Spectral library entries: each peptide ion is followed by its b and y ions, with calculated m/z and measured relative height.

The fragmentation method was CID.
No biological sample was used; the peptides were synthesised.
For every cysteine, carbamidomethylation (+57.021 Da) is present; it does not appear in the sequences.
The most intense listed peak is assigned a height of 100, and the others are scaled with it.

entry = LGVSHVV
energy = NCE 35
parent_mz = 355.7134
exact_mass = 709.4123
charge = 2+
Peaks
m/z 118.086 intensité 6 y1
m/z 171.113 intensité 44 b2
m/z 217.155 intensité 6 y2
m/z 247.640 intensité 2 b5++
m/z 270.181 intensité 26 b3
m/z 297.174 intensité 20 b6++
m/z 299.171 intensité 3 y6++
m/z 441.246 intensité 63 y4
m/z 494.272 intensité 13 b5
m/z 540.314 intensité 91 y5
m/z 593.341 intensité 23 b6
m/z 597.336 intensité 100 y6

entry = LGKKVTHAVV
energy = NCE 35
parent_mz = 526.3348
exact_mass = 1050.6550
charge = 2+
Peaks
m/z 217.155 intensité 1 y2
m/z 299.208 intensité 1 b3
m/z 382.742 intensité 6 b7++
m/z 418.261 intensité 18 b8++
m/z 425.251 intensité 2 y4
m/z 427.303 intensité 2 b4
m/z 441.282 intensité 3 y8++
m/z 467.795 intensité 100 b9++
m/z 469.793 intensité 3 y9++
m/z 625.367 intensité 1 y6
m/z 627.419 intensité 1 b6
m/z 753.462 intensité 3 y7
m/z 764.478 intensité 3 b7
m/z 835.515 intensité 4 b8

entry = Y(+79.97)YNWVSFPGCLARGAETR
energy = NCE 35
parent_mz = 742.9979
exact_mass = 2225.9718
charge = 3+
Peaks
m/z 276.167 intensité 1 y2
m/z 407.100 intensité 3 b2
m/z 476.246 intensité 2 y4
m/z 521.143 intensité 2 b3
m/z 545.775 intensité 2 y10++
m/z 594.301 intensité 39 y11++
m/z 667.835 intensité 15 y12++
m/z 689.369 intensité 1 y6
m/z 707.223 intensité 14 b4
m/z 711.351 intensité 100 y13++
m/z 760.886 intensité 29 y14++
m/z 806.291 intensité 15 b5
m/z 853.925 intensité 12 y15++
m/z 876.374 intensité 1 b14++
m/z 893.323 intensité 1 b6
m/z 910.947 intensité 8 y16++
m/z 911.892 intensité 9 b15++
m/z 1040.391 intensité 2 b7

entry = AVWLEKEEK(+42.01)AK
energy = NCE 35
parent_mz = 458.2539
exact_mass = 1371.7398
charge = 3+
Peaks
m/z 171.113 intensité 6 b2
m/z 357.192 intensité 2 b3
m/z 428.732 intensité 1 b7++
m/z 452.243 intensité 3 y7++
m/z 508.785 intensité 6 y8++
m/z 601.824 intensité 100 y9++

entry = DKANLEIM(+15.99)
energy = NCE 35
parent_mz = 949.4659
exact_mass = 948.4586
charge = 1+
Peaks
m/z 315.166 intensité 3 b3
m/z 429.209 intensité 5 b4
m/z 521.264 intensité 4 y4
m/z 542.293 intensité 9 b5
m/z 635.307 intensité 4 y5
m/z 671.336 intensité 31 b6
m/z 706.344 intensité 7 y6
m/z 784.420 intensité 100 b7
m/z 834.439 intensité 15 y7

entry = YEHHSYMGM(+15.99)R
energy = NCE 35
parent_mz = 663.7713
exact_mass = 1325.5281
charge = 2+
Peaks
m/z 327.635 intensité 1 b5++
m/z 379.176 intensité 3 y3
m/z 380.659 intensité 1 y6++
m/z 409.167 intensité 2 b6++
m/z 430.172 intensité 7 b3
m/z 449.189 intensité 8 y7++
m/z 474.687 intensité 4 b7++
m/z 510.216 intensité 3 y4
m/z 517.718 intensité 43 y8++
m/z 567.231 intensité 13 b4
m/z 582.240 intensité 1 y9++
m/z 654.263 intensité 100 b5
m/z 673.280 intensité 5 y5
m/z 760.312 intensité 15 y6
m/z 897.371 intensité 17 y7
m/z 948.367 intensité 1 b7
m/z 1005.388 intensité 2 b8
m/z 1034.429 intensité 3 y8

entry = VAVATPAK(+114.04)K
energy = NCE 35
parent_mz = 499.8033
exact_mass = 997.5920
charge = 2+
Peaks
m/z 171.113 intensité 15 b2
m/z 270.181 intensité 21 b3
m/z 279.174 intensité 1 y4++
m/z 329.698 intensité 5 y5++
m/z 341.218 intensité 17 b4
m/z 365.216 intensité 1 y6++
m/z 389.251 intensité 2 y2
m/z 414.751 intensité 58 y7++
m/z 442.266 intensité 25 b5
m/z 450.269 intensité 9 y8++
m/z 460.288 intensité 2 y3
m/z 539.319 intensité 2 b6
m/z 557.341 intensité 100 y4
m/z 658.388 intensité 59 y5
m/z 729.425 intensité 58 y6
m/z 828.494 intensité 21 y7
m/z 852.494 intensité 7 b8
m/z 899.531 intensité 2 y8

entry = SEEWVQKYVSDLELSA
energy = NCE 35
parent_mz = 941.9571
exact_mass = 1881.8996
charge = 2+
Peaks
m/z 290.171 intensité 3 y3
m/z 346.124 intensité 3 b3
m/z 419.214 intensité 6 y4
m/z 532.204 intensité 12 b4
m/z 575.282 intensité 2 b9++
m/z 618.798 intensité 2 b10++
m/z 631.272 intensité 13 b5
m/z 647.325 intensité 6 y6
m/z 676.312 intensité 12 b11++
m/z 732.854 intensité 16 b12++
m/z 734.357 intensité 36 y7
m/z 759.331 intensité 15 b6
m/z 769.398 intensité 2 y13++
m/z 797.375 intensité 91 b13++
m/z 833.425 intensité 16 y8
m/z 853.917 intensité 100 b14++
m/z 887.426 intensité 15 b7
m/z 897.433 intensité 98 b15++
m/z 898.441 intensité 38 y15++
m/z 996.488 intensité 9 y9
m/z 1050.489 intensité 16 b8
m/z 1124.583 intensité 12 y10
m/z 1149.557 intensité 90 b9
m/z 1236.589 intensité 19 b10
m/z 1252.642 intensité 11 y11
m/z 1351.616 intensité 24 b11
m/z 1464.701 intensité 25 b12
m/z 1537.790 intensité 3 y13
m/z 1593.743 intensité 20 b13
m/z 1666.832 intensité 3 y14
m/z 1706.827 intensité 1 b14

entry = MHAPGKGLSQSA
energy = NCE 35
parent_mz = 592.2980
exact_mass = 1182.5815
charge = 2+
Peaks
m/z 269.107 intensité 56 b2
m/z 340.144 intensité 64 b3
m/z 392.178 intensité 2 y4
m/z 494.218 intensité 1 b5
m/z 504.258 intensité 9 b10++
m/z 526.778 intensité 16 y11++
m/z 547.774 intensité 16 b11++
m/z 562.283 intensité 3 y6
m/z 622.313 intensité 2 b6
m/z 747.400 intensité 2 y8
m/z 792.419 intensité 7 b8
m/z 844.452 intensité 100 y9
m/z 879.451 intensité 2 b9
m/z 915.489 intensité 78 y10
m/z 1007.509 intensité 2 b10

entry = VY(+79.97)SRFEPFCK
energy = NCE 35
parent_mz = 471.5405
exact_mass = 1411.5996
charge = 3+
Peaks
m/z 147.113 intensité 2 y1
m/z 276.136 intensité 7 y4++
m/z 293.623 intensité 3 b4++
m/z 307.143 intensité 4 y2
m/z 340.657 intensité 1 y5++
m/z 343.105 intensité 18 b2
m/z 367.157 intensité 3 b5++
m/z 414.191 intensité 2 y6++
m/z 431.678 intensité 35 b6++
m/z 454.212 intensité 10 y3
m/z 480.205 intensité 4 b7++
m/z 492.242 intensité 2 y7++
m/z 535.758 intensité 91 y8++
m/z 551.265 intensité 28 y4
m/z 553.739 intensité 4 b8++
m/z 586.238 intensité 4 b4
m/z 633.754 intensité 5 b9++
m/z 657.273 intensité 100 y9++
m/z 680.307 intensité 1 y5
m/z 733.307 intensité 1 b5
m/z 827.376 intensité 1 y6
m/z 862.349 intensité 6 b6
m/z 1106.471 intensité 2 b8

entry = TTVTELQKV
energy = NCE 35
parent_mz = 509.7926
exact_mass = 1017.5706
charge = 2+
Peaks
m/z 203.103 intensité 35 b2
m/z 246.181 intensité 31 y2
m/z 302.171 intensité 6 b3
m/z 374.240 intensité 13 y3
m/z 403.219 intensité 11 b4
m/z 408.745 intensité 13 y7++
m/z 451.253 intensité 81 b8++
m/z 459.269 intensité 6 y8++
m/z 487.324 intensité 33 y4
m/z 532.261 intensité 13 b5
m/z 616.366 intensité 19 y5
m/z 645.345 intensité 15 b6
m/z 717.414 intensité 83 y6
m/z 773.404 intensité 52 b7
m/z 816.483 intensité 100 y7
m/z 901.499 intensité 22 b8
m/z 917.530 intensité 2 y8

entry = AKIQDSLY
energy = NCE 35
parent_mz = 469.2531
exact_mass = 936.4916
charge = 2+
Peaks
m/z 182.081 intensité 53 y1
m/z 200.139 intensité 6 b2
m/z 295.165 intensité 15 y2
m/z 313.223 intensité 3 b3
m/z 322.174 intensité 3 b6++
m/z 378.716 intensité 21 b7++
m/z 382.197 intensité 4 y3
m/z 441.282 intensité 27 b4
m/z 497.224 intensité 17 y4
m/z 556.309 intensité 7 b5
m/z 625.283 intensité 4 y5
m/z 643.341 intensité 19 b6
m/z 738.367 intensité 19 y6
m/z 756.425 intensité 100 b7

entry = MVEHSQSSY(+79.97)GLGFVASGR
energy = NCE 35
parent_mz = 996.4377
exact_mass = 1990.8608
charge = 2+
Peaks
m/z 319.172 intensité 16 y3
m/z 360.159 intensité 4 b3
m/z 390.210 intensité 43 y4
m/z 432.240 intensité 1 y9++
m/z 489.278 intensité 28 y5
m/z 497.218 intensité 25 b4
m/z 553.755 intensité 1 y10++
m/z 565.205 intensité 3 b9++
m/z 584.250 intensité 19 b5
m/z 593.715 intensité 3 b10++
m/z 636.346 intensité 29 y6
m/z 640.787 intensité 5 y12++
m/z 650.257 intensité 4 b11++
m/z 678.768 intensité 7 b12++
m/z 693.368 intensité 82 y7
m/z 712.308 intensité 30 b6
m/z 748.332 intensité 3 y14++
m/z 752.302 intensité 4 b13++
m/z 799.340 intensité 38 b7
m/z 801.837 intensité 5 b14++
m/z 806.452 intensité 15 y8
m/z 816.862 intensité 100 y15++
m/z 837.355 intensité 4 b15++
m/z 863.473 intensité 65 y9
m/z 880.871 intensité 15 b16++
m/z 881.383 intensité 31 y16++
m/z 886.372 intensité 14 b8
m/z 909.382 intensité 3 b17++
m/z 930.917 intensité 22 y17++
m/z 1106.503 intensité 17 y10
m/z 1129.402 intensité 16 b9
m/z 1186.423 intensité 10 b10
m/z 1193.535 intensité 38 y11
m/z 1280.567 intensité 74 y12
m/z 1299.508 intensité 55 b11
m/z 1356.529 intensité 9 b12
m/z 1408.626 intensité 4 y13
m/z 1495.658 intensité 52 y14
m/z 1503.597 intensité 21 b13
m/z 1602.666 intensité 39 b14
m/z 1632.717 intensité 6 y15
m/z 1673.703 intensité 17 b15
m/z 1760.735 intensité 3 b16
m/z 1761.759 intensité 2 y16
m/z 1817.756 intensité 2 b17

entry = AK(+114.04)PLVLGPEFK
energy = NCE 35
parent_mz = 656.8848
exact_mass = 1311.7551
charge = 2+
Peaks
m/z 289.153 intensité 2 y5++
m/z 294.181 intensité 1 y2
m/z 314.182 intensité 21 b2
m/z 368.739 intensité 2 b6++
m/z 500.297 intensité 2 y9++
m/z 520.277 intensité 2 y4
m/z 524.319 intensité 1 b4
m/z 577.298 intensité 9 y5
m/z 621.366 intensité 2 y10++
m/z 623.388 intensité 5 b5
m/z 690.382 intensité 7 y6
m/z 736.472 intensité 7 b6
m/z 789.451 intensité 4 y7
m/z 793.493 intensité 2 b7
m/z 999.587 intensité 100 y9
m/z 1019.588 intensité 1 b9